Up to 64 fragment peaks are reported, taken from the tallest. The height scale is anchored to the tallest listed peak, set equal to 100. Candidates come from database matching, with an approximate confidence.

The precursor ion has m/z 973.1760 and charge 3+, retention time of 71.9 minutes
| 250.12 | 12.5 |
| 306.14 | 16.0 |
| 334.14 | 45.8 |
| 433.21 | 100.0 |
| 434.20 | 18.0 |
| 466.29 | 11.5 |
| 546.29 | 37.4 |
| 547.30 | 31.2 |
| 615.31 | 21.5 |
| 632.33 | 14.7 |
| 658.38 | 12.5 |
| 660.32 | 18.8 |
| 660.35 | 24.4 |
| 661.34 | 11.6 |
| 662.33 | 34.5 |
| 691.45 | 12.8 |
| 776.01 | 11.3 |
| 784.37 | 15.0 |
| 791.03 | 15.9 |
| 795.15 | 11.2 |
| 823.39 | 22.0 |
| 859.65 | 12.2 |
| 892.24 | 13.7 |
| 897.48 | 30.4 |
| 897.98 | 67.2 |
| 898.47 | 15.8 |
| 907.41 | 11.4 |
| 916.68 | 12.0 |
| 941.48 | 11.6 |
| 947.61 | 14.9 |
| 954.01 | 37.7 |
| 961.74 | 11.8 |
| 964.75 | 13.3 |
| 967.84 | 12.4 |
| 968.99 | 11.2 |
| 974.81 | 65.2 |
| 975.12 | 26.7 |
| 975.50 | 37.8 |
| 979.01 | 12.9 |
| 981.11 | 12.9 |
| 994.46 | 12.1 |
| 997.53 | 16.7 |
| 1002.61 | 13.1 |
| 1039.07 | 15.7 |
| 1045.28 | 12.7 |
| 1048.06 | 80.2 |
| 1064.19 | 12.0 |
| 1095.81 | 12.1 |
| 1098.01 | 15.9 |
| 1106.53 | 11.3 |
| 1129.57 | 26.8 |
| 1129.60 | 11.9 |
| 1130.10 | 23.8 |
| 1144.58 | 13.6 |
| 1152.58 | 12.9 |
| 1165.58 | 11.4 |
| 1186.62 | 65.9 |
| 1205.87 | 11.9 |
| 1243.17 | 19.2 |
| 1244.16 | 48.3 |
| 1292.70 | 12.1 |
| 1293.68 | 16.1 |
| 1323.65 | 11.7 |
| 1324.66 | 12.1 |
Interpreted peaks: 784.37: y7, 1323.65: y12, 662.33: y12++, 897.48: y16++, 954.01: y17++, 997.53: y18++, 1048.06: y19++, 1129.60: y20++, 1186.62: y21++, 1243.17: y22++, 1292.70: y23++, 334.14: b2, 433.21: b3, 546.29: b4, 660.32: b5, 823.39: b6, 1039.07: y19-H2O++, 907.41: b7-NH3, 994.46: b8-NH3, 1106.53: b9-H2O, 632.33: a5, 1130.10: y20++ M+1, 1324.66: y12 M+1
Best hit: [Carbamidomethyl]-FEVLNYTSIPIFLPEVTIGAHQTDR
Assignment confidence: tentative, 40%

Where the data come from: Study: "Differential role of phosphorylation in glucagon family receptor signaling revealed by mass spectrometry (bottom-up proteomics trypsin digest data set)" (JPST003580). The sample was taken from Homo sapiens. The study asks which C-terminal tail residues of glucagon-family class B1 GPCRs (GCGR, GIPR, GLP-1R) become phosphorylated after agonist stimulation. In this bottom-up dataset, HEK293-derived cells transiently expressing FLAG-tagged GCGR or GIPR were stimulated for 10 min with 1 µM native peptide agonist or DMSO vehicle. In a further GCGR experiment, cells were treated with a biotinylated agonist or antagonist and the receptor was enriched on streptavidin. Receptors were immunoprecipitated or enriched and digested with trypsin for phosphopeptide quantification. Sample conditions: strain: FreeStyle 293-F; material: cells; treatment: glucagon (1-29); dose: 1 µM; time: 10 min. The digestion used trypsin.